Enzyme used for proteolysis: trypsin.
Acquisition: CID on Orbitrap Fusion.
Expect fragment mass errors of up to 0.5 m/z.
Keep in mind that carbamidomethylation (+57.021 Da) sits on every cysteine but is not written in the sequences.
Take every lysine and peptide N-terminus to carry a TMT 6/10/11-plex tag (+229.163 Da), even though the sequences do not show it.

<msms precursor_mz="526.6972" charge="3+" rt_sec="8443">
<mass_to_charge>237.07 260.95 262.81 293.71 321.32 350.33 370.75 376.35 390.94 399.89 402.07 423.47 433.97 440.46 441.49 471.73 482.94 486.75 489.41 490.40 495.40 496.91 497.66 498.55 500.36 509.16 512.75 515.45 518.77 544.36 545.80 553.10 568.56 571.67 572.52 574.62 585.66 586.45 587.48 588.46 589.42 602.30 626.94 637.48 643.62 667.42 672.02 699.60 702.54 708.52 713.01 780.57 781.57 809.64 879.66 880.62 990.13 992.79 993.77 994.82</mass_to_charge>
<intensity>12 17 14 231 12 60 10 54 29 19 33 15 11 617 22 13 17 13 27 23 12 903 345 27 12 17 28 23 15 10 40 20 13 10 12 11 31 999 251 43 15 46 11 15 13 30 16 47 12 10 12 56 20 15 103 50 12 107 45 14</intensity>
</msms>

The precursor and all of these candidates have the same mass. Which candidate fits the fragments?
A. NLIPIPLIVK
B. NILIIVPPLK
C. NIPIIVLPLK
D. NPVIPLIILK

C, namely NIPIIVLPLK.

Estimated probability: 0.99
Identified fragments:
- 293.71: y3++
- 350.33: y4++
- 376.35: y1
- 440.46: b6++
- 489.41: y2
- 496.91: b7++
- 586.45: y3
- 587.48: y3 isotope
- 667.42: b4
- 699.60: y4
- 780.57: b5
- 879.66: b6
- 880.62: b6 isotope
- 992.79: b7
- 993.77: b7 isotope